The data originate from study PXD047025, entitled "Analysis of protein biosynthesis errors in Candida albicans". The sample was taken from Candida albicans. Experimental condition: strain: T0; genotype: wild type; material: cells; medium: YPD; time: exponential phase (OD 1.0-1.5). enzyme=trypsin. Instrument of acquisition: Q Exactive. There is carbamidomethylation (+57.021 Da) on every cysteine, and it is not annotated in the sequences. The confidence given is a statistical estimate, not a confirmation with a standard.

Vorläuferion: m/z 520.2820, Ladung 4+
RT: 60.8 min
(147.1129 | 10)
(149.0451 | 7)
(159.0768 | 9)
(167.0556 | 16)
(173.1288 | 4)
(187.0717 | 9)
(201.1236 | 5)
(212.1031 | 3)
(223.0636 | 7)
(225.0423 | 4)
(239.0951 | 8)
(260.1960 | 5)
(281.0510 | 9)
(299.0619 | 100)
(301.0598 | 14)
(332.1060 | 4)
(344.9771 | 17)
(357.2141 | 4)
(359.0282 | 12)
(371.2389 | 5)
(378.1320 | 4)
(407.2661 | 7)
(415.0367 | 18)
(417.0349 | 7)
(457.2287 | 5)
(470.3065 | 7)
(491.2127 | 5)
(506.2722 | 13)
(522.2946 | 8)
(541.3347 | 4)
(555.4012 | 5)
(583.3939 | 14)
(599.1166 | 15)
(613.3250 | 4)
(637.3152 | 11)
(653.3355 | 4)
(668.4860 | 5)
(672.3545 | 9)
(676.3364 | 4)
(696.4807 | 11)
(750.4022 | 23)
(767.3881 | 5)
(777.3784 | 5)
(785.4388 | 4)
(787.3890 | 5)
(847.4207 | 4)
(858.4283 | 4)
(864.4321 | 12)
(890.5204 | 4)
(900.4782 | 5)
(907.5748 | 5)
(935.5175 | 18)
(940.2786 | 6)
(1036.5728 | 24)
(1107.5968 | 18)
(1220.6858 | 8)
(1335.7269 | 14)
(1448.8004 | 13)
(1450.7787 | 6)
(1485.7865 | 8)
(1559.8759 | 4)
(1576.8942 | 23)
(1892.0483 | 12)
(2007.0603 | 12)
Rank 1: AN[+0.9840]DTVKIDLATGKIDDFIK (0.95)
Molecular formula: C92H152N22O32 | Calculated mass: 2077.0943 Da | Explained intensity: 37% | Backbone bonds with an ion: 15 of 18 | Residues whose order the peaks leave open: D3-V5, G12-K13
Annotation: 147.11 = y1, 260.20 = y2, 407.27 = y3, 522.29 = y4, 637.32 = y5, 750.40 = y6, 935.52 = y8, 1036.57 = y9, 1107.60 = y10, 1220.69 = y11, 1335.73 = y12, 1448.80 = y13, 1576.89 = y14, 1892.05 = y17, 2007.06 = y18, 187.07 = b2, 858.43 = b8, 1559.88 = y14-NH3, 159.08 = a2, 357.21 = internal-KID, 378.13 = internal-DDF, 491.21 = internal-IDDF